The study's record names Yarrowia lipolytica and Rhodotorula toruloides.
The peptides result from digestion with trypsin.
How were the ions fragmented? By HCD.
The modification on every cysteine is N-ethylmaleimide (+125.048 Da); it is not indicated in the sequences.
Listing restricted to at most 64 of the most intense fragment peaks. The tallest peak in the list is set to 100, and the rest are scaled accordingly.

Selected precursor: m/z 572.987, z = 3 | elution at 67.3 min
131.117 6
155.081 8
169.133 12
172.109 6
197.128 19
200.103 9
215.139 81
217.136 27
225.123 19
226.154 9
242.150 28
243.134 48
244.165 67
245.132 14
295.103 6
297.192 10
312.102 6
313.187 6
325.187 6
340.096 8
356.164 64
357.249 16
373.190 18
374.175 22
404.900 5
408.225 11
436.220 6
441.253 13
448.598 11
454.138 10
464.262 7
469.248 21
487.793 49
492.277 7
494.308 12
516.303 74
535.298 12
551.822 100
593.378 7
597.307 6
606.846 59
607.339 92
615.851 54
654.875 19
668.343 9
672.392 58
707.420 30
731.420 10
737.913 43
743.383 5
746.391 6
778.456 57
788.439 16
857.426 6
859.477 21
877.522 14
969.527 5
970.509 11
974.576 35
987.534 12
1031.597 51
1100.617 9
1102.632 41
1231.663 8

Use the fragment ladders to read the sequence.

The neutral mass is 1715.939 Da for the 3+ precursor at m/z 572.987.

y series | from C-terminus | start H2O + H+ (19.018):
y2 244.165: +225.147 = a gap (could be K + P, in either order)
y3 357.249: +113.084 = L/I
y4 494.308: +137.059 = H
y5 593.378: +99.070 = V
y6 707.420: +114.042 = N
y7 778.456: +71.036 = A
y8 877.522: +99.066 = V
y9 974.576: +97.054 = P
y10 1031.597: +57.021 = G
y11 1102.632: +71.035 = A
Difference between MH+ and the last y ion: 614.31 = a gap, not read here

b series, reading in from the N-terminus, initial value a proton (1.007):
b2 243.134: +242.127 = a gap (could be E + L/I, or K + N, in either order)
b3 374.175: +131.041 = M

From b 374.175, y 1102.632 and the neutral mass: 241.15 = a gap (could be L/I + Q, in either order)

Together the steps give <gap 242.127>M<gap 241.15>AGPVANVHL<gap 225.147>, with each open stretch written as its mass. Any L could be I.

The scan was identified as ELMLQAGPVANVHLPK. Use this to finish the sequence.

- EL: calculated 242.127, observed 242.127
- LQ: calculated 241.143, observed 241.15
- PK: calculated 225.148, observed 225.147
Total: 1715.939 Da calculated, 1715.939 Da from the precursor.

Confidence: 99%
Peak labels: y2 244.165, y3 357.249, y4 494.308, y5 593.378, y5++ 297.192, y6 707.420, y7 778.456, y8 877.522, y9 974.576, y9++ 487.793, y10 1031.597, y10++ 516.303, y11 1102.632, y11++ 551.822, y12++ 615.851, y13++ 672.392, y13+++ 448.598, y14++ 737.913, y14+++ 492.277, b2 243.134, b3 374.175, y2-H2O 226.154, y12-NH3++ 607.339, b2-H2O 225.123, b3-H2O 356.164, b4-H2O 469.248, b5-H2O 597.307, b6-H2O 668.343, a2 215.139, internal GP 155.081, internal PV-CO 169.133, internal QA-CO 172.109, internal PV 197.128, internal QA 200.103, internal LM-CO 217.136, internal LQ 242.150, internal LM 245.132, internal LQA 313.187, internal AGPV 325.187, internal MLQ 373.190, internal NVHL 464.262